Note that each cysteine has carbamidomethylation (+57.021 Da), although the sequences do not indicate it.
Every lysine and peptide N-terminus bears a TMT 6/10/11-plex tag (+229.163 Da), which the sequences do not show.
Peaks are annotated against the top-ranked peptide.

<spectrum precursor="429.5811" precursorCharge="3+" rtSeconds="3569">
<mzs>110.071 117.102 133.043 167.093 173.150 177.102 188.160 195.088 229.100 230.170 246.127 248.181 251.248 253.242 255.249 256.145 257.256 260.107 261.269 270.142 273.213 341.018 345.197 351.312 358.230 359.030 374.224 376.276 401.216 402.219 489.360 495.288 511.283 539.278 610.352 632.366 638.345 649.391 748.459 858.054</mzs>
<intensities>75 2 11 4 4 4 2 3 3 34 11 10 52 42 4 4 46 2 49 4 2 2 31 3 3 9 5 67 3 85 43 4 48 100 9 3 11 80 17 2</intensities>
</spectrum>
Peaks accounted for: [(376.276, "y1 +K"), (489.360, "y2 +I"), (649.391, "y3 +C"), (748.459, "y4 +V"), (345.197, "b1 +N[Deamidated]"), (402.219, "b2 +G"), (539.278, "b3 +H"), (270.142, "b3++"), (638.345, "b4 +V"), (632.366, "y3-NH3"), (374.224, "a2"), (511.283, "a3"), (610.352, "a4"), (167.093, "int. GH-CO"), (195.088, "int. GH"), (260.107, "int. VC"), (110.071, "imm. H"), (133.043, "imm. C(cam)"), (230.170, "cleaved tag")]
What it could be: {"N[Deamidated]GHVCIK": "99%"}
Modified residues: deamidation on N1
Monoisotopic mass: 1285.7218 Da
Precursor error: -0.3 ppm
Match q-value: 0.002
Protein match: Translation initiation factor 5A (MGAL_10B070807, A0A8B6BUC5)
Location: 31-37
Neutral mass: 1285.721 Da

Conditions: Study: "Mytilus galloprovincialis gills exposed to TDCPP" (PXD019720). Organism(s): Mytilus galloprovincialis. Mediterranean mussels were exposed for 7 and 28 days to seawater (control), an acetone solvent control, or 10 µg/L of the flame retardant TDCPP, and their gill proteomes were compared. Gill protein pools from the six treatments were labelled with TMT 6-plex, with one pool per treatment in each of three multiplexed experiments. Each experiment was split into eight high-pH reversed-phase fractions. Sample conditions: run type: fraction series; material: gills; mixed conditions: control, solvent control (acetone) and TDCPP 10 µg/L at 7 and 28 days; extract: high pH reversed-phase peptide fraction; fraction: fraction 4. Protease for the digest: trypsin. The instrument used was LTQ Orbitrap Elite.